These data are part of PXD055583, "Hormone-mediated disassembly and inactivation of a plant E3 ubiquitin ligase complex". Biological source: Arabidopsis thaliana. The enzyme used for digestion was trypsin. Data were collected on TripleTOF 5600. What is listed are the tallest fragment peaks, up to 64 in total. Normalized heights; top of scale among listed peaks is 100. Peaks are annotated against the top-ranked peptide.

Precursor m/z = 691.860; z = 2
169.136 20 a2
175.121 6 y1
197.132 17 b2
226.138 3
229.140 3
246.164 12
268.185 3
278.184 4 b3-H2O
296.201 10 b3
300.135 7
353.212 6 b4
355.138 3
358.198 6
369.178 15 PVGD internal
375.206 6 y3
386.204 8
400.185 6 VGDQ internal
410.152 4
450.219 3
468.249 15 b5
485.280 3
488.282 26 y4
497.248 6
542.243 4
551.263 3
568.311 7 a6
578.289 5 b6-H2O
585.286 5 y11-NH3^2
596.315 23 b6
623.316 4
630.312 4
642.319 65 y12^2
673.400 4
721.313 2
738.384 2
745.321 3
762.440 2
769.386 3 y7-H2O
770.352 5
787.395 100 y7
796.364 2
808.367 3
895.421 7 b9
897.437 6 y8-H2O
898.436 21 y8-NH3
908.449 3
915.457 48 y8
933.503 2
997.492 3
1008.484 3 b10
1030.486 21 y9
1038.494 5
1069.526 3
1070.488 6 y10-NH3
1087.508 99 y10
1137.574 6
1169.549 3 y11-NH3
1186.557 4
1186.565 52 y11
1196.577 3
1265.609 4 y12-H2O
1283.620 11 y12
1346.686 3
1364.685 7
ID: VPVGDQPSDIEAR - high, 99%
Theoretical neutral mass: 1381.6838 Da
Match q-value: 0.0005
Observed mass: 1381.705 Da